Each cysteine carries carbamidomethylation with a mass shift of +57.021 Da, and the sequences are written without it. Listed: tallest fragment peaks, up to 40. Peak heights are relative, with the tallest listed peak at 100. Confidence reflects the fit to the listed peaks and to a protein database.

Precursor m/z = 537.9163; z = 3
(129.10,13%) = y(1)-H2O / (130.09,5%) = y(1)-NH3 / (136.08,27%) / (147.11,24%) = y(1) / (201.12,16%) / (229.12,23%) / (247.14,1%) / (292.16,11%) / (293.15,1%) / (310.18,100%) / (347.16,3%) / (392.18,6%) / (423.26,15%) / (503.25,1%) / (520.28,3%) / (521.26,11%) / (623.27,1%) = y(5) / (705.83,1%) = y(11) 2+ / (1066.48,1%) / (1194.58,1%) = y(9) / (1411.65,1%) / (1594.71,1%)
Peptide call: SNTDKWEKDEMTK [0.90]
Mods: none; Precursor error: +1.5 ppm; Bond coverage: 4 of 12

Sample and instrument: The study provides deep proteomes of cell line models used in SARS-CoV-2 research (Calu-3, Caco-2, ACE2-transfected A549, Vero E6) and follows proteome changes upon SARS-CoV-2 infection of Vero E6 cells. It also builds spectral libraries for DIA and PRM assays of viral proteins. Recorded for this sample: material: cells. The enzyme used for digestion was trypsin. Instrument = Orbitrap Fusion Lumos.